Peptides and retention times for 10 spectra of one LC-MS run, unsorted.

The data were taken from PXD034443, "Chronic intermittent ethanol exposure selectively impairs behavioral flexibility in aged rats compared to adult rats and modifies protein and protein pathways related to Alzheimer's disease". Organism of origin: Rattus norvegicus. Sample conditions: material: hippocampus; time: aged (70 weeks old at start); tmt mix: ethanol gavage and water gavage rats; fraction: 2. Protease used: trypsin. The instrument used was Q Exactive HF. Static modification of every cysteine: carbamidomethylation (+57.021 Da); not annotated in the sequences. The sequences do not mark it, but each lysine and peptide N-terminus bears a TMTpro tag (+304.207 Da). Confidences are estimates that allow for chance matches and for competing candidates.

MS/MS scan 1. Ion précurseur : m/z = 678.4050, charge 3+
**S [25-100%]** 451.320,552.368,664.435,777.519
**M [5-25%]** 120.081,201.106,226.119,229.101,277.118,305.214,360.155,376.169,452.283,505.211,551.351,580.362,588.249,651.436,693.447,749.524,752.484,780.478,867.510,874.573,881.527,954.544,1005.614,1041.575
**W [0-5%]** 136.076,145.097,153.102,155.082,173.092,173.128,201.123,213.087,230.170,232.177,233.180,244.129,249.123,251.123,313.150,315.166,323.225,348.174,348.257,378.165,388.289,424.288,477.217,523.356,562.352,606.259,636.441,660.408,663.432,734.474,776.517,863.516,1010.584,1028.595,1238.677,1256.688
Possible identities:
1) FVLIPMFETVTK [confident, 99%]
Explained peaks:
777.52,b4
664.44,b3
552.37,y2
451.32,y1
120.08,immonium F
551.35,b2
1005.61,b6
229.10,PM internal
651.44,y3
752.48,y4
452.28,b1
201.11,PM-CO internal
505.21,PMFE internal
376.17,PMF internal
360.16,FET-H2O internal
874.57,b5
749.52,a4
305.21,whole tag
881.53,y5
277.12,FE internal
173.13,TV-CO internal
1028.60,y6
636.44,a3
863.52,y5-H2O
201.12,TV internal
1256.69,y8
523.36,a2
378.17,FET internal
249.12,FE-CO internal
424.29,a1
1238.68,y8-H2O
606.26,PMFET internal
1010.58,y6-H2O
734.47,y4-H2O
Recorded at 102.3 min

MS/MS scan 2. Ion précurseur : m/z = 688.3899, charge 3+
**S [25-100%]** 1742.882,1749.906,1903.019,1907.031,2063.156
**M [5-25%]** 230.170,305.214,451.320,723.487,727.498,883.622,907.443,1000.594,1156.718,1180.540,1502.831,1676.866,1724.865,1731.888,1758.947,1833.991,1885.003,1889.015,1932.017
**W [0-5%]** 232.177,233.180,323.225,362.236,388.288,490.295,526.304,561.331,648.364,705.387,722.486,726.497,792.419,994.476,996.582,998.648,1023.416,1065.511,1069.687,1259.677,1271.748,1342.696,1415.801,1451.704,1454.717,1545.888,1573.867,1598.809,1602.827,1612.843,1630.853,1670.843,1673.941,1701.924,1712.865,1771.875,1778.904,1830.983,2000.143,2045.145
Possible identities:
1) GGAASGSDSADKK [confident, 99%]
Explained peaks:
2063.16,precursor
1180.54,b11
1156.72,y5
883.62,y2
907.44,b8
305.21,whole tag
451.32,y1
1502.83,y9
561.33,b4
490.30,b3
1612.84,b12
1415.80,y8
648.36,b5
1701.92,y12
1573.87,y10
362.24,b1
1065.51,b10
994.48,b9
1069.69,y4
705.39,b6
998.65,y3
792.42,b7
1271.75,y6
Recorded at 27.5 min

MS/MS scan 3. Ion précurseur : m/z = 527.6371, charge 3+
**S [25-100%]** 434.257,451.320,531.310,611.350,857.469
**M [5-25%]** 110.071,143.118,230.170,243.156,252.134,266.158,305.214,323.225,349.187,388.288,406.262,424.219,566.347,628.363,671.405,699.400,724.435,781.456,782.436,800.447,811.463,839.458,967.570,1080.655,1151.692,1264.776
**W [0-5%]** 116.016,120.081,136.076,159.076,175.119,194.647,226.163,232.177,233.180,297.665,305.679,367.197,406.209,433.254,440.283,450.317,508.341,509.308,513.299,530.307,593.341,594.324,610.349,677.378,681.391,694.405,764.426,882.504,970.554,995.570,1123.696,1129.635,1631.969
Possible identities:
1) EPPATGLCK [confident, 99%]
Explained peaks:
611.35,y2
434.26,b1
451.32,y1
531.31,b2
857.47,b6
699.40,b4
305.21,whole tag
839.46,b6-H2O
781.46,y4
628.36,b3
724.44,y3
782.44,b5-H2O
424.22,PPATG internal
800.45,b5
406.26,a1
671.41,a4
610.35,b3-H2O
593.34,y2-H2O
297.67,y2-NH3 2+
159.08,TG internal
882.50,y5
764.43,y4-NH3
513.30,b2-H2O
226.16,y1 2+
367.20,PPAT internal
594.32,y2-NH3
1129.64,y8-H2O
970.55,b7
681.39,b4-H2O
Recorded at 47.0 min

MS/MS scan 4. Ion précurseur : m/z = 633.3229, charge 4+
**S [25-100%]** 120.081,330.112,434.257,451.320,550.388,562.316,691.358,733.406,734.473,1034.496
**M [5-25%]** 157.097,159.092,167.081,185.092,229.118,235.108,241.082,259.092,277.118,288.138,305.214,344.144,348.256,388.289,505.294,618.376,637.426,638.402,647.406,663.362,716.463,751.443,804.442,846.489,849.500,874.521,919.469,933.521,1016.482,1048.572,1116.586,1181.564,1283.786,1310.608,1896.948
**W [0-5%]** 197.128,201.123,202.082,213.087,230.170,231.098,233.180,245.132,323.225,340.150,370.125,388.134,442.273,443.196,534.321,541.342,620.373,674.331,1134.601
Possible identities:
1) EQELDDFEEELDPSVK [confident, 99%]
Explained peaks:
451.32,y1
691.36,b3
734.47,y4
1034.50,b6
120.08,immonium F
562.32,b2
550.39,y2
434.26,b1
157.10,PS-CO internal
637.43,y3
804.44,b4
919.47,b5
259.09,EE internal
241.08,EE-H2O internal
305.21,whole tag
1181.56,b7
849.50,y5
185.09,PS internal
716.46,y4-H2O
277.12,FE internal
663.36,a3
229.12,LD internal
1310.61,b8
1016.48,b6-H2O
167.08,PS-H2O internal
344.14,LDD internal
370.13,EEE-H2O internal
201.12,LD-CO internal
674.33,b3-NH3
388.13,EEE internal
213.09,DP internal
231.10,EE-CO internal
534.32,a2
Recorded at 85.9 min

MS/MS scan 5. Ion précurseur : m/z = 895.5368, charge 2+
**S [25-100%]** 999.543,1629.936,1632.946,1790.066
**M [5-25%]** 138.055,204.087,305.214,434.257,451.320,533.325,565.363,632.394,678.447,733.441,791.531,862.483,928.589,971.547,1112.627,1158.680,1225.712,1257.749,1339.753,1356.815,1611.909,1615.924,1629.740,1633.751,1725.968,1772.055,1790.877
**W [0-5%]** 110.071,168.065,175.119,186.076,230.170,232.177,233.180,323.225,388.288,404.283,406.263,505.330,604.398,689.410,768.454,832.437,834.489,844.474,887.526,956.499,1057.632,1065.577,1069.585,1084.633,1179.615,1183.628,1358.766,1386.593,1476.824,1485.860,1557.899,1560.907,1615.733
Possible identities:
1) EVVTEHLINK [confident, 99%]
Explained peaks:
1790.07,precursor
999.54,b6
1112.63,b7
565.36,y2
678.45,y3
928.59,y5
632.39,b3
434.26,b1
1225.71,b8
862.48,b5
791.53,y4
533.33,b2
1158.68,y7
451.32,y1
1339.75,b9
733.44,b4
305.21,whole tag
971.55,a6
1257.75,y8
1356.82,y9
110.07,immonium H
1057.63,y6
844.47,b5-H2O
1084.63,a7
505.33,a2
834.49,a5
604.40,a3
406.26,a1
Recorded at 52.9 min

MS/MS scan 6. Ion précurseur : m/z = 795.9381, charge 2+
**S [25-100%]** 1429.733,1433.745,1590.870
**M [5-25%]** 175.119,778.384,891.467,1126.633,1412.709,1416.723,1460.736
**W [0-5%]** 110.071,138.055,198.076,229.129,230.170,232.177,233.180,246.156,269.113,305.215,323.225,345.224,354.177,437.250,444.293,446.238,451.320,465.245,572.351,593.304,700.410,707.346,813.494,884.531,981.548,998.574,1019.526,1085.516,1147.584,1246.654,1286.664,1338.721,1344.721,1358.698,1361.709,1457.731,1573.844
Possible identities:
1) CQNALQQVVAR [confident, 99%]
Explained peaks:
1590.87,precursor
778.38,b4
891.47,b5
175.12,y1
1126.63,y10
1147.58,b7
998.57,y9
884.53,y8
1019.53,b6
707.35,b3
465.25,b1
305.22,whole tag
700.41,y6
813.49,y7
1246.65,b8
593.30,b2
572.35,y5
246.16,y2
345.22,y3
437.25,a1
444.29,y4
229.13,y2-NH3
981.55,y9-NH3
Recorded at 47.6 min

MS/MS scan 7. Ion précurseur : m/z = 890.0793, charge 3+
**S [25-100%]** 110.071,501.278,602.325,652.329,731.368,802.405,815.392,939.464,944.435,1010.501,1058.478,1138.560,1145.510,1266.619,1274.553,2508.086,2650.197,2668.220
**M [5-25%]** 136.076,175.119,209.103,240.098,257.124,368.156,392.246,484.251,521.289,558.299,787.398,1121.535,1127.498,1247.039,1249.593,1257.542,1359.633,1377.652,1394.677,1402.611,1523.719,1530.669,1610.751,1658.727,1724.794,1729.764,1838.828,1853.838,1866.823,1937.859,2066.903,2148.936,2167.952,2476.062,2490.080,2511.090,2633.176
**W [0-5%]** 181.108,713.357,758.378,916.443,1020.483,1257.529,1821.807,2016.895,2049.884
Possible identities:
1) SEMYENSEQQQAHAETPTQR [confident, 99%]
Explained peaks:
939.46,y8
802.41,y7
2668.22,precursor
1010.50,y9
944.44,b5
815.39,b4
652.33,b3
501.28,y4
602.33,y5
1274.55,b8
731.37,y6
1138.56,y10
1058.48,b6
1145.51,b7
110.07,immonium H
1266.62,y11
1402.61,b9
1127.50,b7-H2O
175.12,y1
136.08,immonium Y
1394.68,y12
521.29,b2
1121.54,y10-NH3
1249.59,y11-NH3
1377.65,y12-NH3
1530.67,b10
1866.82,b13
1729.76,b12
2066.90,b15
1610.75,y14
1658.73,b11
209.10,AH internal
1724.79,y15
1838.83,a13
257.12,QQ internal
484.25,y4-NH3
1523.72,y13
1937.86,b14
2167.95,b16
787.40,a4
1853.84,y16
392.25,b1
713.36,y6-H2O
2016.90,y17
181.11,AH-CO internal
1257.53,b8-NH3
2049.88,b15-NH3
916.44,a5
Recorded at 28.7 min

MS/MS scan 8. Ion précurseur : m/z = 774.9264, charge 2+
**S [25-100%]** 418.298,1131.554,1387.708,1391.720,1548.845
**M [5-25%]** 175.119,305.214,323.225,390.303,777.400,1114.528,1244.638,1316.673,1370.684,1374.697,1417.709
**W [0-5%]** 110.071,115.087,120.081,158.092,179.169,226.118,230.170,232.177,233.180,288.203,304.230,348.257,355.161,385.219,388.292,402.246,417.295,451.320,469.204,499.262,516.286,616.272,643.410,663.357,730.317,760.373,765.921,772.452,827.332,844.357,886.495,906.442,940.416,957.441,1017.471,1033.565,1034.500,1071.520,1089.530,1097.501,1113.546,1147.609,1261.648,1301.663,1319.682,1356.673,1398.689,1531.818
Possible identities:
1) LPQENFNNLR [confident, 99%]
Explained peaks:
1131.55,y9
1548.85,precursor
418.30,b1
390.30,a1
305.21,whole tag
777.40,y6
1114.53,y9-NH3
175.12,y1
906.44,y7
772.45,b4
120.08,immonium F
886.50,b5
1034.50,y8
643.41,b3
663.36,y5
516.29,y4
760.37,y6-NH3
469.20,PQEN internal
499.26,y4-NH3
385.22,y3-NH3
730.32,PQENFN internal
355.16,PQE internal
616.27,PQENF internal
1033.57,b6
765.92,precursor-H2O 2+
1261.65,b8
288.20,y2
158.09,y1-NH3
402.25,y3
1113.55,y9-H2O
1017.47,y8-NH3
1147.61,b7
Recorded at 59.0 min

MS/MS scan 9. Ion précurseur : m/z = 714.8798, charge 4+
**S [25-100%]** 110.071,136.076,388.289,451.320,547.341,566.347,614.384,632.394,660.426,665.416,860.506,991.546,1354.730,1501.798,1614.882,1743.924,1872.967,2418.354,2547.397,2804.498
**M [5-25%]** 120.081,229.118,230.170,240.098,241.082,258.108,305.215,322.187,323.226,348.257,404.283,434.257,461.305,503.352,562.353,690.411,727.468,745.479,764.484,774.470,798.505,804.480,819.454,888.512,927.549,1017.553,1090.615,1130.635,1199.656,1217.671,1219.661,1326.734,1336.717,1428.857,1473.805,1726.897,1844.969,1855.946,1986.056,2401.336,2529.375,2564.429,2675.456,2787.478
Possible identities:
1) VVELDMVEYGSQFQEALYK [confident, 99%]
Explained peaks:
860.51,b5
451.32,y1
614.38,y2
991.55,b6
136.08,immonium Y
632.39,b3
305.22,whole tag
120.08,immonium F
727.47,y3
1219.66,b8
1090.62,b7
798.51,y4
503.35,b2
745.48,b4
404.28,b1
927.55,y5
Recorded at 98.5 min

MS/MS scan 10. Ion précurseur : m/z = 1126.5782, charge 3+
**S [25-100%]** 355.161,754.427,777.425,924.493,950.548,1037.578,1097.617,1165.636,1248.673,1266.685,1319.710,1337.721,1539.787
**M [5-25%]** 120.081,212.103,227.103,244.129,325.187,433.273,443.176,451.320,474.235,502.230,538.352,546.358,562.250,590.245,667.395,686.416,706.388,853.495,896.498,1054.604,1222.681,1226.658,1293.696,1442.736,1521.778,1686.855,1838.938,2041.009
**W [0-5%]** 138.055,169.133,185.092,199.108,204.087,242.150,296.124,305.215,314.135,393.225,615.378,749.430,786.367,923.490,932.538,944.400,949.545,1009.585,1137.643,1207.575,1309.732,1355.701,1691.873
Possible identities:
1) QICAFLQTAPEQFPSEEFPVSESK [confident, 99%]
Explained peaks:
950.55,y6
924.49,b5
1037.58,b6
1539.79,y11
777.43,b4
754.43,y4
355.16,PEQ internal
1319.71,b9-H2O
1248.67,b8-H2O
1266.69,b8
1337.72,b9
1165.64,b7
1097.62,y7
538.35,y2
706.39,b3
120.08,immonium F
502.23,PEQF internal
546.36,b2
451.32,y1
433.27,b1
443.18,PSEE internal
1686.86,y12
590.25,PSEEF internal
227.10,PE internal
667.40,y3
1226.66,y8
2041.01,y15
896.50,a5
1838.94,b13
853.50,y5
1521.78,y11-H2O
1442.74,y10
314.14,PSE internal
199.11,PE-CO internal
305.22,whole tag
932.54,y6-H2O
1009.59,a6
1137.64,a7
296.12,PSE-H2O internal
1355.70,y9
1691.87,b12
1309.73,a9
749.43,a4
242.15,LQ internal
185.09,PS internal
Recorded at 93.6 min